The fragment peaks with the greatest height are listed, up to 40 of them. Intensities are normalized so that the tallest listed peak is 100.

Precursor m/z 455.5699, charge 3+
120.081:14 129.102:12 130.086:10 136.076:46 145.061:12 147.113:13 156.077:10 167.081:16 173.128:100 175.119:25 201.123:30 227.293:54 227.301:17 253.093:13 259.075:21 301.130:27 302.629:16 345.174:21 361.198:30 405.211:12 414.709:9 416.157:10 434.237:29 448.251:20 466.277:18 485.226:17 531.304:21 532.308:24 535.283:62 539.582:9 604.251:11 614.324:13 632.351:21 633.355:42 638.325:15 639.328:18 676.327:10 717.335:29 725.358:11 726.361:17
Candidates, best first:
1. M[+15.9949]ANRDLLSSVSR (0.90)
PTMs: oxidation on M1; Chemical formula: C54H97N19O20S; Error: +0.1 ppm; Cleavages seen: 5 of 11; From protein: Annexin A7 (ANXA7, P20073); Organism: Homo sapiens; Stretches of unproven order: M1-D5, S9-S11
Fragment ions:
175.119  y1
302.629  b5++
434.237  p-CH4SO+++
448.251  y4
535.283  y5
604.251  b5
717.335  b6

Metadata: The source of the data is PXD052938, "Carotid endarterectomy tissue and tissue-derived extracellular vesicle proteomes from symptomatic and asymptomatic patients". organism=Homo sapiens. enzyme=trypsin. Run on Orbitrap Exploris 480, fragmented with HCD.